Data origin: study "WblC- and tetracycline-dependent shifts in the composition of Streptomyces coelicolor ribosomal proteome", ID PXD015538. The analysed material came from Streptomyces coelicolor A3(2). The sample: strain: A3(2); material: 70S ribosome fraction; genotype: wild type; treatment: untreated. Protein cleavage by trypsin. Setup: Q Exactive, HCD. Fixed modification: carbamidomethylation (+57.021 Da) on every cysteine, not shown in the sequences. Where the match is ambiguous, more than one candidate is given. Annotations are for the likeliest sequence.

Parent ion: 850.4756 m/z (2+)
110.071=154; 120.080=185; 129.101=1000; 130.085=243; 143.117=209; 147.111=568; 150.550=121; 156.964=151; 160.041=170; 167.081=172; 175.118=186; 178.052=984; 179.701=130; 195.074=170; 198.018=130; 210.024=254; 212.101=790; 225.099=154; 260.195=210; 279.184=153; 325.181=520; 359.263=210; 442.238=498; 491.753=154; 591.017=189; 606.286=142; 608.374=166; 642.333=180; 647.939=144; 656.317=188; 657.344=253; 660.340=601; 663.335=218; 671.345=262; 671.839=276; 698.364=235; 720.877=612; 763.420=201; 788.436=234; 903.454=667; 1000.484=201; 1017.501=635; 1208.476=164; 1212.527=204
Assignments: 147.111 [y1], 260.195 [y2], 359.263 [y3], 442.238 [b4], 660.340 [b6], 788.436 [b7], 903.454 [b8], 1017.501 [b9], 671.345 [b12^2+], 720.877 [b13^2+], 129.101 [y1-H2O], 130.085 [y1-NH3], 642.333 [b6-H2O], 1000.484 [b9-NH3], 606.286 [b11-NH3^2+], 143.117 [a2], 212.101 [NP internal], 120.080 [immonium F]
Leading candidate: GLRDFAKDNPNLVIK 0.99
Modifications: none
Theoretical neutral mass: 1698.9417 Da
Explained intensity: 56%
Bond coverage: 8 of 14
Order not fixed by the main ion series: G1-D4, F5-A6, P10-L12